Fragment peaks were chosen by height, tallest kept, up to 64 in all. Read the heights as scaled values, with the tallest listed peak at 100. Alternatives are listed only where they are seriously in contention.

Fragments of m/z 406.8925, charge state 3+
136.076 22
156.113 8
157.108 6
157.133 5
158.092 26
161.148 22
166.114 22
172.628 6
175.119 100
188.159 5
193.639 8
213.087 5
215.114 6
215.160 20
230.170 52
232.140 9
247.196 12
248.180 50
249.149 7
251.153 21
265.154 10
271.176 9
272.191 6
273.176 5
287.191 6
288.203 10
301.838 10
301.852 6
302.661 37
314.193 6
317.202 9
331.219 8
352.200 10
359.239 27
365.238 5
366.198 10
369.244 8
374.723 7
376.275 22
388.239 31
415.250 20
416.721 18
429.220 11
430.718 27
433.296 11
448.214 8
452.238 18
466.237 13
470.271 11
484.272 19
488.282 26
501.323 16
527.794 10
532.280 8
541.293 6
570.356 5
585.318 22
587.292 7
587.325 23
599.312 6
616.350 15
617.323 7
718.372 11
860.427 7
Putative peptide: (tmt)-RDTEEALR
Confidence: near certain
Also possible: nothing close
Chemical formula: C47[13C]4H88N15[15N]O18
Monoisotopic mass: 1217.6567 Da
Matched intensity: 43%
Source protein: Paramyosin (A0A286QYA2)
Precursor neutral mass: 1217.656 Da
Peptide ends: one end was not made by the enzyme
Explained peaks: {"y1-H2O": 157.11, "y1-NH3": 158.09, "y1": 175.12, "b1²⁺": 193.64, "cleaved tag": 230.17, "b2²⁺": 251.15, "y2-NH3": 271.18, "y2": 288.20, "y3": 359.24, "b4²⁺": 366.20, "b5²⁺": 430.72, "b6²⁺": 466.24, "y4-H2O": 470.27, "b2-NH3": 484.27, "y4": 488.28, "b3-NH3": 585.32, "y5-H2O": 599.31, "y5": 617.32, "y6": 718.37, "b5": 860.43}

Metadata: The sample originates from Haliotis discus hannai. The sample: run type: fraction series; material: cerebral ganglion; time of day: 00:00 (group D) and 12:00 (group L) mixed in TMT set. The digesting enzyme was trypsin. Instrument = LTQ FT; fragmentation = HCD.